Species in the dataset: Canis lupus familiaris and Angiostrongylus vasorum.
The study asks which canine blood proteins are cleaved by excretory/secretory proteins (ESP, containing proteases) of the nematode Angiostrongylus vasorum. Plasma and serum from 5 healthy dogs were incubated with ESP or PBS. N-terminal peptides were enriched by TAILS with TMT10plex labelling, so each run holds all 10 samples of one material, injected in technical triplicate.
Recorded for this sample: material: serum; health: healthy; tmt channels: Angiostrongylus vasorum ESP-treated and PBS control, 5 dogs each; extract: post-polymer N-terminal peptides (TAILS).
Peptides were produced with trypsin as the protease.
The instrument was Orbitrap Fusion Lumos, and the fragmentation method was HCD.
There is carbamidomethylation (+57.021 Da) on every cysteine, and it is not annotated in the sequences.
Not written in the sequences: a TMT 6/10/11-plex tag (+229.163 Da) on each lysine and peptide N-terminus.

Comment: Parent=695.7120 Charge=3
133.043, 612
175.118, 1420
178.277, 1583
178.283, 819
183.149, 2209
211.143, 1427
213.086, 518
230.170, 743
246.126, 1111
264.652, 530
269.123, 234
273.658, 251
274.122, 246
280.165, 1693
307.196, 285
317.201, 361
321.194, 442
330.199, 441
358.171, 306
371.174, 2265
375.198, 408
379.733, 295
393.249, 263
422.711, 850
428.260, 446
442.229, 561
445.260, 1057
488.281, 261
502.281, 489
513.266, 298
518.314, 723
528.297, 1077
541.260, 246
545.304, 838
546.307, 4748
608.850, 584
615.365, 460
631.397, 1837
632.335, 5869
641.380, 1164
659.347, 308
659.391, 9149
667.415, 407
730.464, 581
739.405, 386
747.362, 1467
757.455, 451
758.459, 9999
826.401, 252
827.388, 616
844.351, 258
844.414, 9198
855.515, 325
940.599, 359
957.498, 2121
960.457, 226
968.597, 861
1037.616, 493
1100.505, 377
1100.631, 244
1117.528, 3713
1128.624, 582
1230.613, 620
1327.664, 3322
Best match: SQTIVPICLPDSGLAER
Estimated confidence: 0.99
Elemental formula: C87[13C]4H154N23[15N]O29S
Calculated mass: 2084.1139 Da
Mass error: +0.1 ppm
Protein match: Vitamin K-dependent protein C (PROC, Q28278)
Residues: 311-327
Measured neutral mass: 2084.114 Da
Cleavage: one end was not made by the enzyme
Residues the ladder does not order: A15-E16
Peak assignments:
  175.118 y_1 +R
  375.198 y_3 +AE
  488.281 y_4 +L
  545.304 y_5 +G
  632.335 y_6 +S
  747.362 y_7 +D
  844.414 y_8 +P
  422.711 y_8++
  957.498 y_9 +L
  1117.528 y_10 +C
  1230.613 y_11 +I
  1327.664 y_12 +P
  317.201 b_1 +S
  445.260 b_2 +Q
  546.307 b_3 +T
  659.391 b_4 +I
  758.459 b_5 +V
  855.515 b_6 +P
  968.597 b_7 +I
  1128.624 b_8 +C
  358.171 y_3-NH3
  826.401 y_8-H2O
  827.388 y_8-NH3
  1100.505 y_10-NH3
  528.297 b_3-H2O
  641.380 b_4-H2O
  518.314 a_3
  631.397 a_4
  730.464 a_5
  940.599 a_7
  1100.631 a_8
  183.149 internal PI-CO
  211.143 internal PI
  213.086 internal PD
  246.126 internal IC-CO
  274.122 internal IC
  371.174 internal PIC
  541.260 internal PDSGLA
  133.043 Imm-C(cam)
  230.170 whole tag